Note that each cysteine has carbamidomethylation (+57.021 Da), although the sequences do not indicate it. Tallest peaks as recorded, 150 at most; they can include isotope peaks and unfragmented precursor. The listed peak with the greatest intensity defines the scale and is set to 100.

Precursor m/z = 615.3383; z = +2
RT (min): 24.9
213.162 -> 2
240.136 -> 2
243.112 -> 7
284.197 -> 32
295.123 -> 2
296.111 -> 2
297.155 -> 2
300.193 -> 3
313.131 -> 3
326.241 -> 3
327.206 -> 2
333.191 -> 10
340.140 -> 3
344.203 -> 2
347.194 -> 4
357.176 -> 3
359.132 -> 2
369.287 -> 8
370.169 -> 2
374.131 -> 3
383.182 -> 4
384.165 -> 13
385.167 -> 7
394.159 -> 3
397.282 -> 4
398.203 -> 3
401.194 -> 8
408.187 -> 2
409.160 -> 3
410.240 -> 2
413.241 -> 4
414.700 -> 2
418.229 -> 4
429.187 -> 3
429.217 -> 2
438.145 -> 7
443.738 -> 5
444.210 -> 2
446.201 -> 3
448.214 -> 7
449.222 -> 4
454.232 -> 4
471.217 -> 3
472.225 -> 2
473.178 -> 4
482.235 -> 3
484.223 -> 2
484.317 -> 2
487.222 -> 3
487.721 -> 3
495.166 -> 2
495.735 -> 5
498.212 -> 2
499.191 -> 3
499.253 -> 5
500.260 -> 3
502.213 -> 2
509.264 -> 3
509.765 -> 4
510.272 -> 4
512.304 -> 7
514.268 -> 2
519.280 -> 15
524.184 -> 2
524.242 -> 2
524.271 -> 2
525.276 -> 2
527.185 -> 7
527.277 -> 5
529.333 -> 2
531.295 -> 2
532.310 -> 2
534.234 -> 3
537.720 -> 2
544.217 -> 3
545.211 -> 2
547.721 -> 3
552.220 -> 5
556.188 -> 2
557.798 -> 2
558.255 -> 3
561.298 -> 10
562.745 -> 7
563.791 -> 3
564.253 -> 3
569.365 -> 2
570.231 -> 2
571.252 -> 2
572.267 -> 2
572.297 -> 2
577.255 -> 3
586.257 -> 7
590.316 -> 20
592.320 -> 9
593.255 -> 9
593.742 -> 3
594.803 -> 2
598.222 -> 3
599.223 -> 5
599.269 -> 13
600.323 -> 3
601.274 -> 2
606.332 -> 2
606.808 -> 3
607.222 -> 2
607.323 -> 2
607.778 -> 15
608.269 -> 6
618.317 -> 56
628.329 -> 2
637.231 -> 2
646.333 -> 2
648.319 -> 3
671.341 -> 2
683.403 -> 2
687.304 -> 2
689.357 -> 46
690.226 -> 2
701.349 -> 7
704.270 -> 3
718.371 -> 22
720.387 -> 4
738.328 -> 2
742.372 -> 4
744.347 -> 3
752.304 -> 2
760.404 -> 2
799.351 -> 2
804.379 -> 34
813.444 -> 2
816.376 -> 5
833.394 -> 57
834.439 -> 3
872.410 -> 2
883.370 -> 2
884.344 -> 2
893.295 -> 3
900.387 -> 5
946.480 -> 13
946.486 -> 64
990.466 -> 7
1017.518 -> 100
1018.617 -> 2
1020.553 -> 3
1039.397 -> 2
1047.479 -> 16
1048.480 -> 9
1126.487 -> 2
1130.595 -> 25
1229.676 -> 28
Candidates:
  VLALDQATAAEK (confidence 0.99)
Modified residues: none; Chemical formula: C53H92N14O19; Precursor mass error: -3.5 ppm; Share of listed intensity explained: 41%; Measured neutral mass: 1228.662 Da
Fragment annotation: y3 (347.19); y4 (418.23); y5 (519.28); y6 (590.32); y7 (718.37); y8 (833.39); y9 (946.49); y10 (1017.52); y10++ (509.26); y11 (1130.60); b2 (213.16); b3 (284.20); b4 (397.28); b5 (512.30); y6-H2O (572.30); y7-NH3 (701.35); y8-NH3 (816.38); a4 (369.29); precursor-H2O++ (606.33); precursor (1229.68); LDQ internal (357.18); LALD internal (413.24); y10++ iso1 (509.77)

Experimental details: Organism of origin: Caulobacter vibrioides NA1000. The digesting enzyme was trypsin. Data were collected on timsTOF Pro.